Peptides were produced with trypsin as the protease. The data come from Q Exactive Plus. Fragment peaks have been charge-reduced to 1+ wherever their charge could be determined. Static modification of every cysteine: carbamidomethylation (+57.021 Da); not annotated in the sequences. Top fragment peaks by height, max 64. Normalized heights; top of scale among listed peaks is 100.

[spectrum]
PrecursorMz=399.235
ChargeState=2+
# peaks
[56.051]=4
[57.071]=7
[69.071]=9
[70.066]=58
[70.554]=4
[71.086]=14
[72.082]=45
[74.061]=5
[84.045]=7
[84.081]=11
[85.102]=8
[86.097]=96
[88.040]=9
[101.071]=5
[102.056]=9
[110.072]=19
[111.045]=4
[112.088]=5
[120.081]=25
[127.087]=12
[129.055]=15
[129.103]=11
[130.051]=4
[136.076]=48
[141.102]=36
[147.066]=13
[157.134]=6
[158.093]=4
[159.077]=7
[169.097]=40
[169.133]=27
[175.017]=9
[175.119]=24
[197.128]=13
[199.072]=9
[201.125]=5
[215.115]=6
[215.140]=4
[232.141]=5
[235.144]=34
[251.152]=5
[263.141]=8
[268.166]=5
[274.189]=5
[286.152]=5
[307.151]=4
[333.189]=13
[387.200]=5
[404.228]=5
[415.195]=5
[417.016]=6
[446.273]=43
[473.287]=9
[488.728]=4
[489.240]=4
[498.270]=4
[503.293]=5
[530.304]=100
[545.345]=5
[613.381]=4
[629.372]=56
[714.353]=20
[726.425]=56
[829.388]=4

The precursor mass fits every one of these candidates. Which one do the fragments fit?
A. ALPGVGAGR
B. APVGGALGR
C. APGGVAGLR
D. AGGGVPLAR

Choice B (APVGGALGR).

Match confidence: 0.99
Interpreted peaks: y6 (530.30); L/I immonium (86.10); P immonium (70.07); y7 (629.37); y8 (726.43); V immonium (72.08); b2 (169.10); a2 (141.10); internal PV-CO (169.13); y1 (175.12); internal PV (197.13); y5 (473.29); y2-NH3 (215.12); y2 (232.14); R-NH3 immonium (112.09); b3 (268.17); y1-NH3 (158.09)